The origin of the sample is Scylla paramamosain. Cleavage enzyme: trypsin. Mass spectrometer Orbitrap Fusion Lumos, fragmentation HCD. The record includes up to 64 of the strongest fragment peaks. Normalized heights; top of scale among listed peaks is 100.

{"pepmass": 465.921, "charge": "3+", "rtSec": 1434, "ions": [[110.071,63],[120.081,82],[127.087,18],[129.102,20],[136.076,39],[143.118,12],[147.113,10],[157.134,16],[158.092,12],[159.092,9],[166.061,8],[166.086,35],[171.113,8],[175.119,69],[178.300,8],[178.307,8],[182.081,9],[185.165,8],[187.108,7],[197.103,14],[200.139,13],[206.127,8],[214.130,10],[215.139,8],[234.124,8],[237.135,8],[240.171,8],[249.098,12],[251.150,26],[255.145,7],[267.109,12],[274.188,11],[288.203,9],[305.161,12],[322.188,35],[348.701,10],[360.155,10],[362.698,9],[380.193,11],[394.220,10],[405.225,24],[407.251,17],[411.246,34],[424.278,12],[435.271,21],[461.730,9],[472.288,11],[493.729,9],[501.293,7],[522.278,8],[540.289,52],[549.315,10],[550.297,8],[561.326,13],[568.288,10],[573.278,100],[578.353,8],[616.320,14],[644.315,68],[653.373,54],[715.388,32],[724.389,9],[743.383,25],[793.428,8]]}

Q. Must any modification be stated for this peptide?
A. No.

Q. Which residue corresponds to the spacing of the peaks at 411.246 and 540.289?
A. The gap amounts to 129.043; the matching residue is glutamate (E) at residue mass 129.043.

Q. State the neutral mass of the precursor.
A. Evaluating 3 × (m/z − 1.00728) gives 1394.741 Da.

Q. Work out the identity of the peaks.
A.
y1	175.119
y2	274.188
y3	411.246
y3^2	206.127
y4	540.289
y5	653.373
b2	214.130
b5	573.278
b6	644.315
b7	743.383
y1-17	158.092
y3-17	394.220
y4-18	522.278
b2-17	197.103
a6	616.320
a7	715.388
int AV-28	143.118
int AV	171.113
int HV	237.135
int EH-18	249.098
int EH	267.109
int PFD	360.155
int IEH	380.193
immonium H	110.071
immonium F	120.081

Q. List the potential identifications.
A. GRPFDAVIEHVR
Estimated probability: 0.99

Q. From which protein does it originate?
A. Staphylococcal nuclease domain-containing protein 1 (O3P69_016033, A0AAW0TAN0), residues 176 to 187.

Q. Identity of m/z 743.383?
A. m/z: 743.383 | Ion: b7 | Description: the first 7 residues (GRPFDAV), charge 1+

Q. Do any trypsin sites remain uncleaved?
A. None present.

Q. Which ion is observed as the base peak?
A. m/z 573.278: b5, the first 5 residues (GRPFD), charge 1+.